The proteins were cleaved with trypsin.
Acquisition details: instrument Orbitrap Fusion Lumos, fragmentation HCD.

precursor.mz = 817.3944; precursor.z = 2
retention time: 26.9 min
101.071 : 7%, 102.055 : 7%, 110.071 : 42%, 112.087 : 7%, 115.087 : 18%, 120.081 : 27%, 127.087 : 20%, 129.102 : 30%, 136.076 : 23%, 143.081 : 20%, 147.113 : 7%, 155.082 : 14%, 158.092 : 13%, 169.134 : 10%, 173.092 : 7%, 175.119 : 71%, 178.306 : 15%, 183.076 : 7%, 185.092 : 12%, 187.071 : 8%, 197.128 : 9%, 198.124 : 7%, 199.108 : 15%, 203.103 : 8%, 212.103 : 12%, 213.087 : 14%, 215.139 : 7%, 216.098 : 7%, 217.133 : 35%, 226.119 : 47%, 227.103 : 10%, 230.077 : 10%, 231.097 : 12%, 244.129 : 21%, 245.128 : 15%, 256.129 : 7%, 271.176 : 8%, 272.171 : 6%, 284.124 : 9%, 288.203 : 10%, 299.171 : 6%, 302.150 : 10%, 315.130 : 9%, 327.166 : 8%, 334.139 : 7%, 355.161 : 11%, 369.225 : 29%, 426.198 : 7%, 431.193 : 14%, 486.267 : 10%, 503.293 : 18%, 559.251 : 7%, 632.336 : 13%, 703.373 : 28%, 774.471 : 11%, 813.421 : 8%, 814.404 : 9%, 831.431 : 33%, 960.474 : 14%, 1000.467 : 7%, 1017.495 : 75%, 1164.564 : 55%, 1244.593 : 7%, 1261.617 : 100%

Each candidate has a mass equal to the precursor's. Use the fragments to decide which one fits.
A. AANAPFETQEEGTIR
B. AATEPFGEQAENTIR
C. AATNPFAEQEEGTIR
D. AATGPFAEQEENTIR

Option B.

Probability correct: 99%
Fragment annotation: 175.119: y1; 288.203: y2; 503.293: y4; 632.336: y5; 703.373: y6; 831.431: y7; 960.474: y8; 1017.495: y9; 1164.564: y10; 1261.617: y11; 143.081: b2; 244.129: b3; 158.092: y1-NH3; 271.176: y2-NH3; 486.267: y4-NH3; 813.421: y7-H2O; 814.404: y7-NH3; 1000.467: y9-NH3; 1244.593: y11-NH3; 226.119: b3-H2O; 355.161: b4-H2O; 115.087: a2; 155.082: int AT-H2O; 173.092: int AT; 187.071: int GE; 197.128: int TI-H2O; 199.108: int EP-CO; 203.103: int TE-CO; 213.087: int TE-H2O; 215.139: int TI; 216.098: int NT; 217.133: int PF-CO; 227.103: int EP; 231.097: int TE; 245.128: int PF; 302.150: int PFG; 315.130: int GEQ; 334.139: int FGE; 431.193: int EPFG; 559.251: int PFGEQ; 101.071: Imm-Q; 102.055: Imm-E; 112.087: Imm-R-NH3; 120.081: Imm-F